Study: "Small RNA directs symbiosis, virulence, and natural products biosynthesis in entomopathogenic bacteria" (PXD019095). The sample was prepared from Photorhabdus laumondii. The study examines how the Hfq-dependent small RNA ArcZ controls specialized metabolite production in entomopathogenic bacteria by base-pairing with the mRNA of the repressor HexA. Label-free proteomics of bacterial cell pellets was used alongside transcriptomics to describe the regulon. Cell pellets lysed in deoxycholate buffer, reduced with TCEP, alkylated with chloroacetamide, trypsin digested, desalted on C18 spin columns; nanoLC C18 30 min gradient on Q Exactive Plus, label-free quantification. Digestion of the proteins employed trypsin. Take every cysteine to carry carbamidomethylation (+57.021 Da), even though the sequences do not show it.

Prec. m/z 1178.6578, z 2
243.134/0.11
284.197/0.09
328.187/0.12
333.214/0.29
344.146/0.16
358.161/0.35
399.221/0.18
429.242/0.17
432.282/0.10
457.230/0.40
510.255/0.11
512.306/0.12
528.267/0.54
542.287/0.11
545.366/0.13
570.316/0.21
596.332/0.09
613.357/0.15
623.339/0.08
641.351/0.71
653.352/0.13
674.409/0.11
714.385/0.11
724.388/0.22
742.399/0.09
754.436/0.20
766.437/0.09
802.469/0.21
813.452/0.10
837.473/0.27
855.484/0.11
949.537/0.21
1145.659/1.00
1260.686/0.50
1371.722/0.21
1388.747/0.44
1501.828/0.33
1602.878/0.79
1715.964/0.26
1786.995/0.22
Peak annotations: 333.214 = y3+, 432.282 = y4+, 545.366 = y5+, 674.409 = y6+, 802.469 = y8+, 949.537 = y9+, 1145.659 = y11+, 1260.686 = y12+, 1388.747 = y13+, 1501.828 = y14+, 1602.878 = y15+, 1715.964 = y16+, 1786.995 = y17+, 243.134 = b2+, 358.161 = b3+, 457.230 = b4+, 570.316 = b5+, 641.351 = b6+, 754.436 = b7+, 855.484 = b8+, 1371.722 = y13-NH3+, 623.339 = b6-H2O+, 837.473 = b8-H2O+, 429.242 = a4+, 613.357 = a6+, 284.197 = int. VLA, 328.187 = int. DVL, 344.146 = int. EDV, 399.221 = int. DVLA
Possible sequences:
#1 IEDVLAITLQDPVFGAELVSVK - high
PTMs: none
Elemental formula: C108H178N24O34
Mass error: +3.1 ppm
Matched intensity: 83%
Cleavages seen: 16 of 21
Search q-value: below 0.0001
Source protein: Lon protease (lon, A0A6L9JIZ3)
Protein positions: 763-784
Taxon: Photorhabdus laumondii
Measured neutral mass: 2355.301 Da